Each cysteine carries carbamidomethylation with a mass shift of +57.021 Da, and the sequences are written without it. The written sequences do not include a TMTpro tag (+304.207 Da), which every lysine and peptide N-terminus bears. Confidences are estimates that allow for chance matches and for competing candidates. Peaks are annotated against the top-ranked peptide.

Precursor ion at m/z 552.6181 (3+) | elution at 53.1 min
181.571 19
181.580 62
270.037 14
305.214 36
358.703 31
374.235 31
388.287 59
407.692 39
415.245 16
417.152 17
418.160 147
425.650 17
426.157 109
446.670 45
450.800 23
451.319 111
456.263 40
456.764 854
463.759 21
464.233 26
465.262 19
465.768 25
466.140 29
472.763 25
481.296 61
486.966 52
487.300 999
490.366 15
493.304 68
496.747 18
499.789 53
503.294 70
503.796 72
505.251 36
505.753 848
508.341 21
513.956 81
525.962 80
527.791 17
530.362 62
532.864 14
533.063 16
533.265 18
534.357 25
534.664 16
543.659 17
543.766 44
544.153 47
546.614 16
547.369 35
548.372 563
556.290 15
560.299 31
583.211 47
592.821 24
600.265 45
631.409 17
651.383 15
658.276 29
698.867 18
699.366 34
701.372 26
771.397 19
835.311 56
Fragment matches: 305.214 [tag ion], 358.703 [b4-H3PO4^2+], 407.692 [b4^2+], 415.245 [b5-H3PO4^2+], 450.800 [y5-H3PO4^2+], 451.319 [y1], 464.233 [b5^2+], 499.789 [y5^2+], 505.753 [b6-H3PO4^2+], 530.362 [y2-H2O], 546.614 [parent-H2O^3+], 548.372 [y2], 560.299 [b3-H3PO4], 592.821 [y7^2+], 631.409 [y3-H3PO4], 658.276 [b3]
Sequence: S[Phospho]ADRLT[Phospho]PK [99%]
Modifications: phosphorylation on S1 and phosphorylation on T6
Elemental formula: C53[13C]14H118N14[15N]4O25P2
Theoretical neutral mass: 1654.8342 Da
Precursor error: -1.0 ppm
Matched intensity: 35%
Backbone bonds with an ion: 6 of 7
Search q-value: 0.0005
Taxon: Mus musculus
Observed mass: 1654.832 Da
Order not fixed by the main ion series: A2-D3

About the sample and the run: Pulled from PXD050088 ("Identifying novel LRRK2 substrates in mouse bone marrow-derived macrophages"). Material from Mus musculus was analysed. Experimental condition: material: bone marrow-derived macrophages. Enzymatic digestion was performed using trypsin. Fragment spectra were generated by CID and measured on Orbitrap Eclipse.